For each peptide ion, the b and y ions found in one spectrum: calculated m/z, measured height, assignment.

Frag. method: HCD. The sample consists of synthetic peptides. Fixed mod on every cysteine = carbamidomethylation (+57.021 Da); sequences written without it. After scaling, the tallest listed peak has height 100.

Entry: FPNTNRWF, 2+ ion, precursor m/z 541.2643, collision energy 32
166.086 | 9 <y1>
245.128 | 10 <b2>
352.166 | 3 <y2>
359.171 | 4 <b3>
365.685 | 3 <b6++>
419.204 | 8 <y6++>
458.725 | 16 <b7++>
467.730 | 85 <y7++>
508.267 | 5 <y3>
622.310 | 16 <y4>
723.357 | 52 <y5>
837.400 | 100 <y6>
934.453 | 35 <y7>

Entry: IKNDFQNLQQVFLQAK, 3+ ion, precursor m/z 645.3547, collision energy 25
147.113 | 6 <y1>
218.150 | 15 <y2>
242.186 | 11 <b2>
303.684 | 5 <y5++>
346.208 | 17 <y3>
353.218 | 4 <y6++>
356.229 | 2 <b3>
373.695 | 5 <b6++>
417.248 | 6 <y7++>
430.717 | 25 <b7++>
459.293 | 28 <y4>
471.256 | 8 <b4>
481.277 | 11 <y8++>
487.259 | 28 <b8++>
537.819 | 6 <y9++>
551.288 | 25 <b9++>
594.840 | 3 <y10++>
606.361 | 100 <y5>
615.317 | 30 <b10++>
618.325 | 11 <b5>
658.870 | 4 <y11++>
664.852 | 11 <b11++>
705.429 | 72 <y6>
732.404 | 1 <y12++>
738.386 | 2 <b12++>
746.383 | 18 <b6>
794.928 | 1 <b13++>
833.488 | 92 <y7>
846.939 | 1 <y14++>
860.426 | 38 <b7>
894.476 | 1 <b15++>
910.986 | 5 <y15++>
961.547 | 41 <y8>
973.510 | 22 <b8>
1074.631 | 4 <y9>
1101.569 | 12 <b9>
1188.674 | 3 <y10>
1229.627 | 4 <b10>

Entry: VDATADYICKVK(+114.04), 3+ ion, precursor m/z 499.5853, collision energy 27
215.103 | 37 <b2>
261.156 | 21 <y1>
286.140 | 9 <b3>
324.679 | 5 <y4++>
360.224 | 13 <y2>
381.221 | 10 <y5++>
387.187 | 4 <b4>
458.225 | 2 <b5>
462.752 | 5 <y6++>
488.319 | 18 <y3>
555.784 | 3 <y8++>
573.251 | 15 <b6>
606.308 | 8 <y9++>
641.827 | 9 <y10++>
648.350 | 100 <y4>
699.340 | 6 <y11++>
736.315 | 13 <b7>
761.434 | 31 <y5>
924.497 | 14 <y6>
1039.524 | 19 <y7>
1110.561 | 7 <y8>
1137.525 | 5 <b10>

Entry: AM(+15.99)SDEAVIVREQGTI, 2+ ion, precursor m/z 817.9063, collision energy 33
132.102 | 5 <y1>
219.080 | 52 <b2>
233.150 | 6 <y2>
290.171 | 2 <y3>
306.112 | 13 <b3>
418.230 | 3 <y4>
421.139 | 18 <b4>
544.774 | 1 <b10++>
547.272 | 2 <y5>
550.181 | 14 <b5>
621.218 | 15 <b6>
703.373 | 48 <y6>
720.287 | 10 <b7>
802.442 | 66 <y7>
833.371 | 3 <b8>
915.526 | 100 <y8>
1014.594 | 63 <y9>
1085.631 | 50 <y10>
1088.541 | 3 <b10>
1214.674 | 25 <y11>
1217.583 | 3 <b11>
1329.701 | 14 <y12>
1345.642 | 3 <b12>
1402.663 | 2 <b13>
1416.733 | 50 <y13>

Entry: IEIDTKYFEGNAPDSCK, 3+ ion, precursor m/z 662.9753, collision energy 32
147.113 | 12 <y1>
243.134 | 96 <b2>
303.631 | 18 <y5++>
307.143 | 16 <y2>
339.150 | 2 <y6++>
356.218 | 3 <b3>
394.175 | 35 <y3>
396.171 | 1 <y7++>
471.245 | 2 <b4>
509.202 | 12 <y4>
570.285 | 2 <b9++>
572.293 | 1 <b5>
606.255 | 100 <y5>
677.292 | 22 <y6>
691.335 | 1 <b12++>
708.317 | 10 <y12++>
758.840 | 20 <y13++>
791.335 | 8 <y7>
816.354 | 10 <y14++>
848.357 | 30 <y8>
863.451 | 2 <b7>
872.896 | 20 <y15++>
937.417 | 11 <y16++>
977.399 | 17 <y9>
1010.519 | 1 <b8>
1124.468 | 27 <y10>
1139.562 | 5 <b9>
1196.583 | 2 <b10>
1287.531 | 28 <y11>
1415.626 | 2 <y12>

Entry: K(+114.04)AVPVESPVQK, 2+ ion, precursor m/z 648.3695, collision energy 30
147.113 | 4 <y1>
275.171 | 3 <y2>
314.182 | 15 <b2>
413.251 | 70 <b3>
442.248 | 2 <y8++>
471.293 | 11 <y4>
558.325 | 8 <y5>
687.367 | 8 <y6>
738.414 | 3 <b6>
825.446 | 3 <b7>
883.488 | 100 <y8>
982.557 | 22 <y9>
1053.594 | 5 <y10>

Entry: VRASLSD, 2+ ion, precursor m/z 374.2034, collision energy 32
134.045 | 100 <y1>
221.077 | 61 <y2>
256.177 | 14 <b2>
307.685 | 4 <b6++>
327.214 | 7 <b3>
414.246 | 96 <b4>
527.330 | 80 <b5>
614.362 | 28 <b6>

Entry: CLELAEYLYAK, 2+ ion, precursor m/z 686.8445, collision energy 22
147.113 | 7 <y1>
218.150 | 12 <y2>
274.122 | 74 <b2>
381.213 | 20 <y3>
403.165 | 78 <b3>
494.297 | 9 <y4>
516.249 | 29 <b4>
550.287 | 2 <y9++>
587.286 | 16 <b5>
606.829 | 2 <y10++>
657.361 | 17 <y5>
716.328 | 7 <b6>
786.403 | 38 <y6>
857.440 | 77 <y7>
879.392 | 7 <b7>
970.524 | 57 <y8>
992.476 | 9 <b8>
1099.567 | 100 <y9>
1155.539 | 4 <b9>
1212.651 | 4 <y10>
1226.576 | 2 <b10>